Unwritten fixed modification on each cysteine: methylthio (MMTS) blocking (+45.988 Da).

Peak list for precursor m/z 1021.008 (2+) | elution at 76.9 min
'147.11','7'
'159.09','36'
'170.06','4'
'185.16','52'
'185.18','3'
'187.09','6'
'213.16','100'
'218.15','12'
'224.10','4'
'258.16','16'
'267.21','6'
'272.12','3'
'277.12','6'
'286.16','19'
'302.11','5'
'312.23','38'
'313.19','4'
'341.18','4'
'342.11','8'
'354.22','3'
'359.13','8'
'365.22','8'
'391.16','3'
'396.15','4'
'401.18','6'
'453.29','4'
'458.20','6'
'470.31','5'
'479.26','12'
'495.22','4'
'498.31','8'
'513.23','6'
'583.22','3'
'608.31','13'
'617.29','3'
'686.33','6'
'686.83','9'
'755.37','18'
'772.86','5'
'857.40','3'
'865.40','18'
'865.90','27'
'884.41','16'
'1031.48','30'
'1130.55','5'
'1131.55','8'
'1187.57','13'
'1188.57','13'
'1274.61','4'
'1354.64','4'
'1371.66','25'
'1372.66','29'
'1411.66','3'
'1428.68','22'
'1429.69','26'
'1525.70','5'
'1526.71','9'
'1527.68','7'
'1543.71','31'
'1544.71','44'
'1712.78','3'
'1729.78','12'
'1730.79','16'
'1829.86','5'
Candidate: VIVWN(+0.98)GPSGVFEFENFAK
Est. probability: 0.99
PTMs: deamidation on N5
Chemical formula: C98H137N21O27
Backbone bonds with an ion: 16 of 17
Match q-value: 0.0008
Protein: Phosphoglycerate kinase (LOC103510946, A0A1S3D5F9)
Measured neutral mass: 2040.001 Da
Annotated peaks:
'147.11','7' (y1)
'159.09','36' (imm. W)
'170.06','4' (unassigned)
'185.16','52' (a2)
'185.18','3' (unassigned)
'187.09','6' (unassigned)
'213.16','100' (b2)
'218.15','12' (y2)
'224.10','4' (unassigned)
'258.16','16' (int VW-CO)
'267.21','6' (unassigned)
'272.12','3' (unassigned)
'277.12','6' (int FE)
'286.16','19' (int VW)
'302.11','5' (int WN(+0.98))
'312.23','38' (b3)
'313.19','4' (unassigned)
'341.18','4' (int PSGV)
'342.11','8' (unassigned)
'354.22','3' (unassigned)
'359.13','8' (int WN(+0.98)G)
'365.22','8' (y3)
'391.16','3' (int FEN)
'396.15','4' (unassigned)
'401.18','6' (int VWN(+0.98))
'453.29','4' (unassigned)
'458.20','6' (int VWN(+0.98)G)
'470.31','5' (a4)
'479.26','12' (y4)
'495.22','4' (unassigned)
'498.31','8' (b4)
'513.23','6' (unassigned)
'583.22','3' (unassigned)
'608.31','13' (y5)
'617.29','3' (int PSGVFE)
'686.33','6' (y12++)
'686.83','9' (y12++ iso1)
'755.37','18' (y6)
'772.86','5' (unassigned)
'857.40','3' (unassigned)
'865.40','18' (y15++)
'865.90','27' (y15++ iso1)
'884.41','16' (y7)
'1031.48','30' (y8)
'1130.55','5' (y9)
'1131.55','8' (unassigned)
'1187.57','13' (y10)
'1188.57','13' (y10 iso1)
'1274.61','4' (y11)
'1354.64','4' (y12-NH3)
'1371.66','25' (y12)
'1372.66','29' (y12 iso1)
'1411.66','3' (y13-NH3)
'1428.68','22' (y13)
'1429.69','26' (y13 iso1)
'1525.70','5' (y14-H2O)
'1526.71','9' (y14-H2O iso1)
'1527.68','7' (unassigned)
'1543.71','31' (y14)
'1544.71','44' (y14 iso1)
'1712.78','3' (unassigned)
'1729.78','12' (y15)
'1730.79','16' (y15 iso1)
'1829.86','5' (unassigned)

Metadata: The sample was taken from Diaphorina citri. The protein sample was treated with trypsin for digestion. Mass spectrometer used: Q Exactive.